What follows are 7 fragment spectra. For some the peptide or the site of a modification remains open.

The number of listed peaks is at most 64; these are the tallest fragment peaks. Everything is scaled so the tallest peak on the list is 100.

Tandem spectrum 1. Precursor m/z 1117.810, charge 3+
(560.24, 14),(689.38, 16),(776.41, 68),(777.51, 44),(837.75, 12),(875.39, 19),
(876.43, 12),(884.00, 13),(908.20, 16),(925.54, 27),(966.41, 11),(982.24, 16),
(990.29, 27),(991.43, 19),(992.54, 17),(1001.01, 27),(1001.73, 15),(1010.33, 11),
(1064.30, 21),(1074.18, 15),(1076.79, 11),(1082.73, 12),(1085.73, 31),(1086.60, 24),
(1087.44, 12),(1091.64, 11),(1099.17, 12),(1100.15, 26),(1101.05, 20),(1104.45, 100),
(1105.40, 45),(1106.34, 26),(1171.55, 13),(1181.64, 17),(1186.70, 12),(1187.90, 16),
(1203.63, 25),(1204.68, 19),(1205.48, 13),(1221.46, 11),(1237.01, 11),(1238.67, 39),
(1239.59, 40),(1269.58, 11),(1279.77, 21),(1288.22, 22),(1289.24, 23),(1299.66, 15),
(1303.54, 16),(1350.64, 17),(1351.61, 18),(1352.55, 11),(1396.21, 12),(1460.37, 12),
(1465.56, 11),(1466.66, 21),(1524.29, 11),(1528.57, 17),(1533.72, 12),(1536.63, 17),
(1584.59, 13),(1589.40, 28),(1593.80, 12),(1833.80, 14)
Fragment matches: 560.24 y4, 689.38 y5 +E, 776.41 y6 +S, 875.39 y7 +V, 990.29 y8 +D, 1104.45 y9 +N, 1203.63 y10 +V, 1350.64 y11 +F, 1465.56 y12 +D, 1536.63 y13 +A, 884.00 y15++ +TE, 1099.17 y18++ +DWE, 1269.58 b12, 1584.59 b14 +WE, 908.20 b16++ +TE, 1001.01 b18++ +AD, 1238.67 b22++, 1288.22 b23++ +V, 1396.21 b25++ +SE, 1460.37 b26++ +Q, 777.51 y6 isotope, 876.43 y7 isotope, 991.43 y8 isotope, 1105.40 y9 isotope, 1204.68 y10 isotope, 1351.61 y11 isotope
Putative IDs:
#1 TGKPPVNDDDDDWETEADFVNDVSEQEQR selected as M+1 - good, 90%
Mods: none; Neutral mass: 3350.408 Da (M+1 peak)

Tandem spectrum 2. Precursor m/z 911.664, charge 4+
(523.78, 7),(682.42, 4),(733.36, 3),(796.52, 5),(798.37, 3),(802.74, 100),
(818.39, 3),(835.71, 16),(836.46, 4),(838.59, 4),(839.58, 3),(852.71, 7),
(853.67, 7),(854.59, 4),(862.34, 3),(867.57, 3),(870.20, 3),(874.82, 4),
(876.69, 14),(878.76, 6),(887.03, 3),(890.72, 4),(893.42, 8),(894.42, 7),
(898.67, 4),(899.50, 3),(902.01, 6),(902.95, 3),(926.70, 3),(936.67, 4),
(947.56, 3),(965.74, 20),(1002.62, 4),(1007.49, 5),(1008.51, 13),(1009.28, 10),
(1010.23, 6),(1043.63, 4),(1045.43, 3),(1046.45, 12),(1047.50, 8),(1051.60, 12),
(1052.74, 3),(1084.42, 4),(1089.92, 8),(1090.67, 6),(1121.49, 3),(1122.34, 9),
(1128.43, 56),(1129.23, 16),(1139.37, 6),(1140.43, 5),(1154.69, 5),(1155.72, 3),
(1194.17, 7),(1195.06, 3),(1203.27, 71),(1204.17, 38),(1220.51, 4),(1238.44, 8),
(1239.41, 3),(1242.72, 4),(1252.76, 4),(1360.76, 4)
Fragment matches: 733.36 y6, 862.34 y7 +E, 1046.45 y9 +PS, 1154.69 y20++, 1203.27 y21++ +P, 802.74 y21+++, 1252.76 y22++ +V, 835.71 y22+++, 1360.76 y24++ +SE, 965.74 y26+++ +SS, 1008.51 y27+++ +E, 1051.60 y28+++ +E, 1128.43 y30+++ +DD, 1139.37 b10, 1238.44 b11 +V, 1220.51 b11-H2O, 1089.92 y29+++ or b29+++, 1122.34 y30-H2O+++ or b10-NH3, 1047.50 y9 isotope, 1140.43 b10 isotope, 1239.41 b11 isotope
Putative IDs:
#1 FLDDEESSSEVPSSDENVKEMEIPSEEVKTEK selected as M+1 - firm, 98%
Mods: none; Neutral mass: 3642.627 Da (M+1 peak)

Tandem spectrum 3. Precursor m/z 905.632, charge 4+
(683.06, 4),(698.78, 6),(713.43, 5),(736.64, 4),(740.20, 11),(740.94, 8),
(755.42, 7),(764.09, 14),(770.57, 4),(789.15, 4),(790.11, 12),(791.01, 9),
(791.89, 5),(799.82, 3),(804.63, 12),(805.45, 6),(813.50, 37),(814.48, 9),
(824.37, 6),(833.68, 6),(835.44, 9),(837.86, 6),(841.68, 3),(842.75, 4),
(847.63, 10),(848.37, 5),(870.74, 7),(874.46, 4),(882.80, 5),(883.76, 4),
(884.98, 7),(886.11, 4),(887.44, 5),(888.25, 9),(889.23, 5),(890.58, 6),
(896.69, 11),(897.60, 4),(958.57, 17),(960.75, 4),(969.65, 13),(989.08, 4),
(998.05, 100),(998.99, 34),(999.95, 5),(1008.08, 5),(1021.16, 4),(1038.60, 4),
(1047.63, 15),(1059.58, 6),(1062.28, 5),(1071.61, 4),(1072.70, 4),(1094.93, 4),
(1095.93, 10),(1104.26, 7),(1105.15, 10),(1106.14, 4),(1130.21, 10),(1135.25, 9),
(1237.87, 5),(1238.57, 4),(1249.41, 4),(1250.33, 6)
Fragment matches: 790.11 y14++, 847.63 y15++ +D, 969.65 y17++ +ED, 998.05 y18++ +G, 1047.63 y19++ +V, 1135.25 y30+++, 1249.41 b11, 764.09 b13++ +YN, 813.50 b14++ +V
Putative IDs:
#1 SEGDFDHWFGAYNVGEDDVNN[+0.9840]ASPEEAEAYRK - tentative, 40%
#2 SEGDFDHWFGAYNVGEDDVN[+0.9840]NASPEEAEAYRK - tentative, 40%
Neutral mass: 3618.499 Da

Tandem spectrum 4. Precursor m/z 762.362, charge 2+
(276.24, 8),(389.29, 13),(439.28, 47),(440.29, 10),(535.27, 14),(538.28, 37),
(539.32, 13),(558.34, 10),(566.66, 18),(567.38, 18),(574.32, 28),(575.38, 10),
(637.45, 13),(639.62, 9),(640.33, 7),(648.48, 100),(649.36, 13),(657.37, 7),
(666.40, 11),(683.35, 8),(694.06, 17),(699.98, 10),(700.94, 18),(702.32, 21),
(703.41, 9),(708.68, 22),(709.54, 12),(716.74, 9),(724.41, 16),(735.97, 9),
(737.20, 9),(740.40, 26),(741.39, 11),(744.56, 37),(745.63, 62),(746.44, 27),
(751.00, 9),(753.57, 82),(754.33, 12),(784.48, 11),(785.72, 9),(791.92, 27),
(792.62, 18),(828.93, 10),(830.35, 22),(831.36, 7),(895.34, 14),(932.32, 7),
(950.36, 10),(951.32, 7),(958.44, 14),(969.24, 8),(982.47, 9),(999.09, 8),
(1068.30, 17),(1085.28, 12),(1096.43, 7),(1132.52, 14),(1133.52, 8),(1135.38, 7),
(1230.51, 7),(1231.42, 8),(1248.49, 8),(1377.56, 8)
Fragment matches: 276.24 y2 +EK, 389.29 y3 +L, 574.32 y5 +GQ, 702.32 y6 +Q, 830.35 y7 +Q, 958.44 y8 +Q, 1132.52 y9 +C[+71.0371], 566.66 y9++, 648.48 y10++ +Y, 950.36 b7, 1135.38 b9 +GQ, 1248.49 b10 +L, 932.32 b7-H2O, 1230.51 b10-H2O, 1231.42 b10-NH3, 538.28 a4, 753.57 prec-H2O++, 575.38 y5 isotope, 703.41 y6 isotope, 831.36 y7 isotope, 951.32 b7 isotope, 1133.52 y9 isotope
Putative IDs:
#1 EVYC[+71.0371]QQQGQLEK - good, 90%
Mods: propionamide on C4; Neutral mass: 1522.709 Da

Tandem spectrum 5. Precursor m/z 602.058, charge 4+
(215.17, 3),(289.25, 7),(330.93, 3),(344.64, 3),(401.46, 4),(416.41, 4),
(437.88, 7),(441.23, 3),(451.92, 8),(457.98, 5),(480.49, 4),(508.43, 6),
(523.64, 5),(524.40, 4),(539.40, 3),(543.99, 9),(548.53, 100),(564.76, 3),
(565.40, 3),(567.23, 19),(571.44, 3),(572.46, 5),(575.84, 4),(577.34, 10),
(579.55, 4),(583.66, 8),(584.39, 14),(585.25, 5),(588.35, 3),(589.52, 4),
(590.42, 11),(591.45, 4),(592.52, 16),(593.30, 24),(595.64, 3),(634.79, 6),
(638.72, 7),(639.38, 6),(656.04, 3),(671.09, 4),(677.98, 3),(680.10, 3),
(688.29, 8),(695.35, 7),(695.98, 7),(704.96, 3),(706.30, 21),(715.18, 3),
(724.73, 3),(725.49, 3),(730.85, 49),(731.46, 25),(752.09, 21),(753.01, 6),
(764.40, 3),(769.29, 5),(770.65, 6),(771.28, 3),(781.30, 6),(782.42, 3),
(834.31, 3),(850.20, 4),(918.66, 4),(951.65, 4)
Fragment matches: 289.25 y2 +NR, 588.35 y10++, 695.35 y12++ +LT, 752.09 y13++ +L, 567.23 y15+++ +PV, 918.66 y16++ +H, 730.85 y19+++ +PEK, 215.17 b2 +VD, 441.23 b4 +PE, 706.30 b6 +KH, 451.92 b8++ +PV, 548.53 b15+++
Putative IDs:
#1 VDPEKHPVLLTESPTNDKDNR selected as M+1 - firm, 99%
Mods: none; Organism: Magallana gigas; Neutral mass: 2404.203 Da (M+1 peak)

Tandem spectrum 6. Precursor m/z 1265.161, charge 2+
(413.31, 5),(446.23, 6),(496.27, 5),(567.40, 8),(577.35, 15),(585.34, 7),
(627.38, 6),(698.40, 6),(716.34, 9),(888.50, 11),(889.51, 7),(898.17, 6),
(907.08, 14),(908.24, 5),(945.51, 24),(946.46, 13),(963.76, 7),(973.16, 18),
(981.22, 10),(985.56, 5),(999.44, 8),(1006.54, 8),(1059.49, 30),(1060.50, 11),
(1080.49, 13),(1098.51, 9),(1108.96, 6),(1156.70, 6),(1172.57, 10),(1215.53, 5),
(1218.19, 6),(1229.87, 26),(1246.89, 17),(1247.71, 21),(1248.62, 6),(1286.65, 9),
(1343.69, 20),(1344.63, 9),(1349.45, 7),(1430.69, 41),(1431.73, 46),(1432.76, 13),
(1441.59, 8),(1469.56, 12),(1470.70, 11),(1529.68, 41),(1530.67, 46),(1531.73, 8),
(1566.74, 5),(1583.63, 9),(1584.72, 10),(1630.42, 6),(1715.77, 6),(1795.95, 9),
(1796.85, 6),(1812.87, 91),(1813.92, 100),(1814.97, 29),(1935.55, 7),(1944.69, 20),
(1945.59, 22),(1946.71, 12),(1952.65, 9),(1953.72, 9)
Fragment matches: 446.23 y4, 577.35 y5 +M, 888.50 y8 +PTI, 945.51 y9 +G, 1059.49 y10 +N, 1172.57 y11 +L, 1286.65 y12 +N, 1343.69 y13 +G, 1430.69 y14 +S, 1529.68 y15 +V, 1715.77 y17 +SV, 1812.87 y18 +P, 907.08 y18++, 585.34 b6, 716.34 b7 +M, 999.44 b10 +PSV, 1098.51 b11 +V, 1795.95 y18-NH3, 898.17 y18-H2O++, 1156.70 y23-H2O++, 567.40 b6-H2O, 698.40 b7-H2O, 1080.49 b11-H2O, 1566.74 b16-NH3, 889.51 y8 isotope, 946.46 y9 isotope, 1060.50 y10 isotope, 1344.63 y13 isotope, 1431.73 y14 isotope, 1530.67 y15 isotope, 1796.85 y18-NH3 isotope, 1813.92 y18 isotope
Putative IDs:
#1 VVDASIMPSVVSGNLNGPTIMVAEK selected as M+1 - good, 85%
#2 VVDASIMPSVVSGN[+0.9840]LNGPTIMVAEK - speculative, 5%
#3 VVDASIMPSVVSGNLN[+0.9840]GPTIMVAEK - speculative, 5%
Mods: none; Neutral mass: 2528.307 Da (M+1 peak)

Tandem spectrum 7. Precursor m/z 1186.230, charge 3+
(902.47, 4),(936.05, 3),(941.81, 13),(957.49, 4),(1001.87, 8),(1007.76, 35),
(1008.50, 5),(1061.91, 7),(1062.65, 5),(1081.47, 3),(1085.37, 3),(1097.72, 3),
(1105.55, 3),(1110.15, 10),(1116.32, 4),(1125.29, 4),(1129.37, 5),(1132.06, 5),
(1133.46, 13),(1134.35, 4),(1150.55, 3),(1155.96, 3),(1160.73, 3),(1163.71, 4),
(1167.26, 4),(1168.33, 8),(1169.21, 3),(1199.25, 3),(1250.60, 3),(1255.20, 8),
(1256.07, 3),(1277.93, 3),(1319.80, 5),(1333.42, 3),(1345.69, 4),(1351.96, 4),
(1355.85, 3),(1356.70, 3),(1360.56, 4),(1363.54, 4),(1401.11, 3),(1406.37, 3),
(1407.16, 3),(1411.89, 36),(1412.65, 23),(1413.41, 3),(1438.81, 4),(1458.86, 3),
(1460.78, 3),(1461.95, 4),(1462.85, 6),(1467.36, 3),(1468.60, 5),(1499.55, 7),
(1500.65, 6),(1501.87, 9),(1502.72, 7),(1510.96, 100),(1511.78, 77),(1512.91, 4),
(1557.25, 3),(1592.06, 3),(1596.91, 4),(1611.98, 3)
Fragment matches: 957.49 y9, 1345.69 y12 +FIK, 1458.86 y13 +I, 1411.89 y25++, 941.81 y25+++, 1510.96 y27++ +PT, 1007.76 y27+++, 1110.15 y30+++ +SGY, 1501.87 y27-H2O++
Putative IDs:
#1 EVSGYPTPSEMNYWQAAEGIFIKPSEQPQGSK selected as M+1 - good, 85%
Mods: none; Organism: Magallana gigas; Neutral mass: 3555.668 Da (M+1 peak)

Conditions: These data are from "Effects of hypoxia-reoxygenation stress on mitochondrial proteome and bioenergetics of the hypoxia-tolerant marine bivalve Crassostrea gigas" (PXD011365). This one is from Magallana gigas. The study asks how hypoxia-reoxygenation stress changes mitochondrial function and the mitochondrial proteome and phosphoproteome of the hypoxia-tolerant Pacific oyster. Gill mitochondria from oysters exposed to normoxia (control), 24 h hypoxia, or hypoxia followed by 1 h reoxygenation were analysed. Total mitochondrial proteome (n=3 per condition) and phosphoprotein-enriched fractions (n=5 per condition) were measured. The proteins underwent trypsin digestion. MS2 resolution: low (0.5 m/z tolerance).